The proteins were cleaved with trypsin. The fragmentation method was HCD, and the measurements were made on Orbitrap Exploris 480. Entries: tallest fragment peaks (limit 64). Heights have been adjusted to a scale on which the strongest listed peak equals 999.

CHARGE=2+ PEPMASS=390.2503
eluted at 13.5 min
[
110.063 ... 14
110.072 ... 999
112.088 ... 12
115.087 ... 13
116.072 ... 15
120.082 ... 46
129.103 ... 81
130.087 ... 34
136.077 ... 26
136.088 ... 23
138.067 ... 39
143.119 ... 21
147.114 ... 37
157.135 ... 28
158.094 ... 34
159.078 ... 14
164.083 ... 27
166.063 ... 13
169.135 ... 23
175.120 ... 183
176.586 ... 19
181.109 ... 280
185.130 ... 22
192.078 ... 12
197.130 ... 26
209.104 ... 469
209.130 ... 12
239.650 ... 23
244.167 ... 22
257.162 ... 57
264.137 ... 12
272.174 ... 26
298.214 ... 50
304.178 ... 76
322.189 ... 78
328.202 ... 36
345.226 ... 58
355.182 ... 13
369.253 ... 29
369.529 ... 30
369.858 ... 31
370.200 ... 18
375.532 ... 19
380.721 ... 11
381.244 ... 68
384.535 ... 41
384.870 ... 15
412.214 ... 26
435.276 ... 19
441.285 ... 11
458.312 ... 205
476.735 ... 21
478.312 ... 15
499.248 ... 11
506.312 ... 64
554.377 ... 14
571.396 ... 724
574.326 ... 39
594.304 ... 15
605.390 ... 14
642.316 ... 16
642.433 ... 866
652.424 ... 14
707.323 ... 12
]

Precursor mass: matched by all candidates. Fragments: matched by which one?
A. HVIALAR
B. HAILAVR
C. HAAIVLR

HAILAVR, candidate B. Counting the matched b and y ions gives 2 for A, 9 for B and 4 for C.

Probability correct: 99%
Fragment assignments:
110.07  imm(H)
642.43  y(6)
571.40  y(5)
209.10  b(2)
181.11  a(2)
458.31  y(4)
175.12  y(1)
322.19  b(3)
304.18  b(3)-18
381.24  p-18^2
506.31  b(5)
345.23  y(3)
257.16  y(2)-17
298.21  internal AIL
328.20  y(3)-17
158.09  y(1)-17
369.25  internal AILA
157.14  internal AI-28
185.13  internal AI
435.28  b(4)
112.09  imm(R-17)
441.29  y(4)-17